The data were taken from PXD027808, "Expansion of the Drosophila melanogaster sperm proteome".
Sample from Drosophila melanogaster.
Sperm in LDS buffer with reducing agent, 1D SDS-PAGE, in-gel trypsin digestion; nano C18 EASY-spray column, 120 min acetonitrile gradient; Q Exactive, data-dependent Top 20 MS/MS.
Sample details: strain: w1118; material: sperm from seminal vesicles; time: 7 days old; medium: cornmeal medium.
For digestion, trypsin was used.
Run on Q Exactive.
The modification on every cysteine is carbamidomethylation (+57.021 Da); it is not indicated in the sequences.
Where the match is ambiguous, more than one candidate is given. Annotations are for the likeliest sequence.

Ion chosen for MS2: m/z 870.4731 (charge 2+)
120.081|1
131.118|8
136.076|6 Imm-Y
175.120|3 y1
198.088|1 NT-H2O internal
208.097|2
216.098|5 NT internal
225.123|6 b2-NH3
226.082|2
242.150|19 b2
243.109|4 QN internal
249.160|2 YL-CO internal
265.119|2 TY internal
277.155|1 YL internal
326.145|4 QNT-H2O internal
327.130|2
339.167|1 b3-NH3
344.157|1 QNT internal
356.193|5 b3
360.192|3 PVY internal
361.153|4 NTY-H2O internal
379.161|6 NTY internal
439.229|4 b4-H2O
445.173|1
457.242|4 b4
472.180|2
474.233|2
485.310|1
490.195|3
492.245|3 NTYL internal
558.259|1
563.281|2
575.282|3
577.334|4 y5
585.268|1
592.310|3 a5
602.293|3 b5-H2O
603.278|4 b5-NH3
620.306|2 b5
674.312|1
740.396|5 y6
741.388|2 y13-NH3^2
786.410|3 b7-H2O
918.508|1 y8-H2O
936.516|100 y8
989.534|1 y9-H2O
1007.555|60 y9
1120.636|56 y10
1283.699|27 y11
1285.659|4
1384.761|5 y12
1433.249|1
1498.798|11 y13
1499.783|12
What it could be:
- LQNTYLAPVYTTSLR - near certain, 99%
Molecular formula: C79H126N20O24; Theoretical neutral mass: 1738.9254 Da; Precursor error: +3.6 ppm; Cleavages seen: 9 of 14; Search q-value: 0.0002; Neutral mass: 1738.932 Da; Order taken from the database: L1-Q2, P8-V9, T11-L14